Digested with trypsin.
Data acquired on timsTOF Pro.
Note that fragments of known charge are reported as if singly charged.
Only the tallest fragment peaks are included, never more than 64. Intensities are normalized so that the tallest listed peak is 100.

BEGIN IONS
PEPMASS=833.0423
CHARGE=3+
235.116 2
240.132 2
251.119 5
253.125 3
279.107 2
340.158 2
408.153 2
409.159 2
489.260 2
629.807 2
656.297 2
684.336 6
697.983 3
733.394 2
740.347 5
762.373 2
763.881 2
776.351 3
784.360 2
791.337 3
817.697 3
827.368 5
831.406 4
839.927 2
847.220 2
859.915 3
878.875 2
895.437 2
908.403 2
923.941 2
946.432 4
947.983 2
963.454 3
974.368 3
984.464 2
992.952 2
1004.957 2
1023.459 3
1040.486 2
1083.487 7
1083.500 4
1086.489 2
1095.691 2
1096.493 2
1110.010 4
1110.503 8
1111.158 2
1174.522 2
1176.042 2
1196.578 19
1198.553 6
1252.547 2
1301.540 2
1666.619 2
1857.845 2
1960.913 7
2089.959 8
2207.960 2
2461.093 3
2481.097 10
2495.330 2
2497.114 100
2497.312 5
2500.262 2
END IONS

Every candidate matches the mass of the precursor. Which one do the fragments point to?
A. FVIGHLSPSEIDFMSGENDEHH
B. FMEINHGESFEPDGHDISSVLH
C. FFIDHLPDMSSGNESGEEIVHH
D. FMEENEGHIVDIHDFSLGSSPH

Choice D (FMEENEGHIVDIHDFSLGSSPH).

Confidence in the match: 99%
Peak identities:
| m/z | ion |
|---|---|
| 253.125 | y2 |
| 340.158 | y3 |
| 684.336 | y7 |
| 831.406 | y8 |
| 946.432 | y9 |
| 1083.487 | y10 |
| 1196.578 | y11 |
| 656.297 | y12++ |
| 762.373 | y14++ |
| 923.941 | y17++ |
| 1960.913 | y18 |
| 2089.959 | y19 |
| 1110.010 | y20++ |
| 408.153 | b3 |
| 974.368 | b8 |
| 1301.540 | b11 |
| 776.351 | b13++ |
| 251.119 | a2 |
| 827.368 | precursor-NH3+++ |
| 2497.114 | precursor |
| 1110.503 | y20++ M+1 |